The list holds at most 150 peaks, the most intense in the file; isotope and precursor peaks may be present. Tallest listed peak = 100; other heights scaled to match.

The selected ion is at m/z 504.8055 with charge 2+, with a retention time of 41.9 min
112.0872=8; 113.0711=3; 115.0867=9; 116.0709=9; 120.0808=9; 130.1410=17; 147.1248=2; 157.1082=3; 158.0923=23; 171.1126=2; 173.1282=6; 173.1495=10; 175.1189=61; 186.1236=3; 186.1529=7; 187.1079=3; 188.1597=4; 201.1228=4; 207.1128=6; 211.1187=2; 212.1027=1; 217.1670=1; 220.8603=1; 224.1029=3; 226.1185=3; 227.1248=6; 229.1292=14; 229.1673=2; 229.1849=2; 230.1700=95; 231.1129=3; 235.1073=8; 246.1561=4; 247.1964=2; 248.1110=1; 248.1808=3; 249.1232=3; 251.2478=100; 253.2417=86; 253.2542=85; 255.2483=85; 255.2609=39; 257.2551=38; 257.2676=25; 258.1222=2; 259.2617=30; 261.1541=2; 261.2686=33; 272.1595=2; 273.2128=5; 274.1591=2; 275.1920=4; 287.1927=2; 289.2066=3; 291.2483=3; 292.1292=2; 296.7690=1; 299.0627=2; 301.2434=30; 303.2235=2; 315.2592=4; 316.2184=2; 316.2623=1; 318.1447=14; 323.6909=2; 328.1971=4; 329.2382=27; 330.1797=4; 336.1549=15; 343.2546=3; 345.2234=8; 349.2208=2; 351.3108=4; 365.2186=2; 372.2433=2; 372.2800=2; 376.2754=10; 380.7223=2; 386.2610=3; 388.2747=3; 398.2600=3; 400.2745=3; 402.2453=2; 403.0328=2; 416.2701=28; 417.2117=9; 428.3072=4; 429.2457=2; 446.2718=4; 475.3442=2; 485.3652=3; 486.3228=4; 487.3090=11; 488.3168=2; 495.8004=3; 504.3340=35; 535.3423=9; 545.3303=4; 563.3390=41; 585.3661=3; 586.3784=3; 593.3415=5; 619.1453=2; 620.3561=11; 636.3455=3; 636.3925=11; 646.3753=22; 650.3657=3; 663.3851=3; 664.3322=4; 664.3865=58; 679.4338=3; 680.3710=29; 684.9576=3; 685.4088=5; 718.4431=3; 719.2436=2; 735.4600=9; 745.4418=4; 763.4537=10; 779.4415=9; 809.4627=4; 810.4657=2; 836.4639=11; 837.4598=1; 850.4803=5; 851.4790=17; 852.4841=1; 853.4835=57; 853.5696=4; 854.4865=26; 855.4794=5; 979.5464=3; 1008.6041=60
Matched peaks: [(112.0872, "Imm-R-NH3"), (120.0808, "Imm-F"), (130.1410, "reporter"), (157.1082, "y1-H2O"), (158.0923, "y1-NH3"), (175.1189, "y1"), (229.1292, "y2-NH3"), (230.1700, "intact tag"), (246.1561, "y2"), (272.1595, "internal-TVA"), (301.2434, "a1"), (318.1447, "internal-SFT-H2O"), (328.1971, "y3-NH3"), (329.2382, "b1"), (336.1549, "internal-SFT"), (345.2234, "y3"), (388.2747, "a2"), (398.2600, "b2-H2O"), (416.2701, "b2"), (429.2457, "y4-NH3"), (446.2718, "y4"), (495.8004, "precursor-H2O²⁺"), (535.3423, "a3"), (545.3303, "b3-H2O"), (563.3390, "b3"), (593.3415, "y5"), (636.3925, "a4"), (646.3753, "b4-H2O"), (664.3865, "b4"), (680.3710, "y6"), (735.4600, "a5"), (745.4418, "b5-H2O"), (763.4537, "b5"), (1008.6041, "precursor")]
Shortlist:
1. (+229.16)-VSFTVAR - 0.99
PTMs: a TMT 6/10/11-plex tag on the N-terminus; Precursor mass error: -0.2 ppm; Explained intensity: 40%; Observed mass: 1007.596 Da

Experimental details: The biological material was derived from Lathyrus oleraceus subsp. oleraceus. Experimental condition: material: seed protein isolate. The proteins were cleaved with trypsin. Instrument: Q Exactive.